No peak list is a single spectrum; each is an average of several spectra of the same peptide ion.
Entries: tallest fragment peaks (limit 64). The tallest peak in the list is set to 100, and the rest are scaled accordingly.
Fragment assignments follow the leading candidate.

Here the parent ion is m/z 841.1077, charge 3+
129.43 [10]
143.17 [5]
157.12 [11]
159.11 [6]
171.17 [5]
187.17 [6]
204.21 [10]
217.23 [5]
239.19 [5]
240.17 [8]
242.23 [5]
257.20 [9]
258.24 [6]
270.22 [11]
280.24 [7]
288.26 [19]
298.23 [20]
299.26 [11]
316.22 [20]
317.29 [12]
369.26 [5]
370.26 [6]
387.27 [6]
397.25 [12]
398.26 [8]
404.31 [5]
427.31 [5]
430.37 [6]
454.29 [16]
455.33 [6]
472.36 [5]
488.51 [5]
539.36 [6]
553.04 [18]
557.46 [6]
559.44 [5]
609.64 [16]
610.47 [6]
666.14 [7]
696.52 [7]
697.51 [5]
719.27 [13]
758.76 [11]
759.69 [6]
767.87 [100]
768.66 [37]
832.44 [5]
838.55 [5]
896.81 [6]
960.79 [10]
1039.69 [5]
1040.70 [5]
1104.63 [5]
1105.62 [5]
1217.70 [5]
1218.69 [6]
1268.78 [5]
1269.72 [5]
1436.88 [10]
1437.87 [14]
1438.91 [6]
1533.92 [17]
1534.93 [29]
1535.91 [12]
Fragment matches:
767.87	y(14)^2+
298.23	b(2)-H2O
316.22	b(2)
288.26	a(2)
1533.92	y(14)
454.29	b(4)-H2O
719.27	y(13)^2+
317.29	y(3)
397.25	b(3)-H2O
758.76	y(14)-H2O^2+
1436.88	y(13)
204.21	y(2)
696.52	y(6)
280.24	y(5)^2+
387.27	a(3)
187.17	y(2)-NH3
455.33	b(4)-H2O 13C
430.37	y(4)
1268.78	y(11)
1039.69	y(9)
559.44	y(5)
472.36	b(4)
1269.72	y(11) 13C
Putative peptide: EWVGLQQFPPATQTELHELLGK
Confidence: secure
Formula: C116H177N29O34
Calculated mass: 2520.3013 Da
Share of listed intensity explained: 48%
Order not shown by the fragments: E1-W2, V3-G4, L5-F8, P10-A11, T12-Q13, T14-L16, G21-K22

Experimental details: The biological source of the sample is Zea mays. Precursor fragmentation: HCD. Fragments were measured at unit resolution, so match them within 0.5 m/z.